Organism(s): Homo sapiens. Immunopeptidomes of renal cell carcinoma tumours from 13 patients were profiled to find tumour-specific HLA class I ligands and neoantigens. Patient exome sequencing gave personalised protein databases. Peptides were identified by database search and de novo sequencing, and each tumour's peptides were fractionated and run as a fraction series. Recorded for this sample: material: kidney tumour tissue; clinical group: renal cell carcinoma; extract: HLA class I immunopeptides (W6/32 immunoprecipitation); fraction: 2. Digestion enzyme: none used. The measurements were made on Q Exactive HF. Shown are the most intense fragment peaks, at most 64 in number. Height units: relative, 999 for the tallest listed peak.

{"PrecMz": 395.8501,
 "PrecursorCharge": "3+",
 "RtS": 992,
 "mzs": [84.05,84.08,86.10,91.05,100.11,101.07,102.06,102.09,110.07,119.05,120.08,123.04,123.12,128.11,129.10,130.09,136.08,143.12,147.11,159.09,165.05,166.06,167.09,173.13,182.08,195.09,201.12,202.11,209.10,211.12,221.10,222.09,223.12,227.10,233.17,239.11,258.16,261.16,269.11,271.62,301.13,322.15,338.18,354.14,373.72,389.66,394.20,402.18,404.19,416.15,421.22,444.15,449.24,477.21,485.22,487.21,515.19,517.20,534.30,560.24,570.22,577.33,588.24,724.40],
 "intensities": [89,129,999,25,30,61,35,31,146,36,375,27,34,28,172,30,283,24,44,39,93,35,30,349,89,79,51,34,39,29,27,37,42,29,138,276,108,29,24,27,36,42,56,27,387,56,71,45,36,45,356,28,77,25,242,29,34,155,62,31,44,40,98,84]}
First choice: THYDAIM(+15.99)RY - 0.99
PTMs: oxidation on M7; Formula: C52H76N14O16S; Calculated mass: 1184.5284 Da; Error: +0.0 ppm; Bonds covered: 7 of 8; Order not fixed by the main ion series: T1-H2
Labelled peaks: 86.10 is imm L/I, 110.07 is imm H, 136.08 is imm Y, 182.08 is y1, 211.12 is a2, 221.10 is b2-H2O, 239.11 is b2, 338.18 is y2, 402.18 is b3, 416.15 is internal HYD, 421.22 is y3-CH4SO, 485.22 is y3, 517.20 is b4, 534.30 is y4-CH4SO, 588.24 is b5